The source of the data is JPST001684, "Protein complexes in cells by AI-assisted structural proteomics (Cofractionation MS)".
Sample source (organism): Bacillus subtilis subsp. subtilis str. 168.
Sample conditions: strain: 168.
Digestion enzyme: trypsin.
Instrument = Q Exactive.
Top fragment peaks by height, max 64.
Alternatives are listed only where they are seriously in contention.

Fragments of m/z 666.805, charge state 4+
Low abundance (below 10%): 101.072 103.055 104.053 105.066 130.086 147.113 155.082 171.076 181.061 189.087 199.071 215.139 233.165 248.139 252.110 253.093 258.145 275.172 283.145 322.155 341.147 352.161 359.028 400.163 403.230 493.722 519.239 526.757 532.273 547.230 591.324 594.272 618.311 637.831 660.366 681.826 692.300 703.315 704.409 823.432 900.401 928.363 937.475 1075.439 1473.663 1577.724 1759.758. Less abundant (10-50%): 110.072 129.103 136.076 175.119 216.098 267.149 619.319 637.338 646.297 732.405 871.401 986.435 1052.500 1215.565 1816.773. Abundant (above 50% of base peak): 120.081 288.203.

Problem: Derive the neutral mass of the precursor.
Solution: The value is 2663.191 Da, the product of (m/z − 1.00728) and 4.

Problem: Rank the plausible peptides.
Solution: FFDHVGPADTSQFYDNYKEDIR - very high

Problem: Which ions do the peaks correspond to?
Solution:
120.081  imm F
288.203  y2
136.076  imm Y
1215.565  y9
267.149  a2
110.072  imm H
646.297  b5
986.435  b9
175.119  y1
216.098  int SQ
1052.500  y8
681.826  y10²⁺
703.315  b6
660.366  y5
1473.663  y11-NH3
258.145  int KE
532.273  y4
1577.724  y12
547.230  b4
101.072  imm Q
171.076  int TS-H2O
400.163  int FDH
823.432  y6
937.475  y7
253.093  int DH
352.161  b6²⁺
519.239  a4
403.230  y3
155.082  int GP
493.722  b9²⁺
526.757  y8²⁺
341.147  int GPAD
189.087  int TS

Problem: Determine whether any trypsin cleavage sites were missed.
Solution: Cleavage was missed after K18, for a total of 1.

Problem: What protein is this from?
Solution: 6-phospho-beta-glucosidase GmuD (gmuD, O05508), residues 49 to 70.

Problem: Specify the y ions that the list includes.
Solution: y1, y2, y3, y4, y5, y6, y7, y8, y9, y10 and y12.

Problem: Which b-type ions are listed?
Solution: b4, b5, b6 and b9.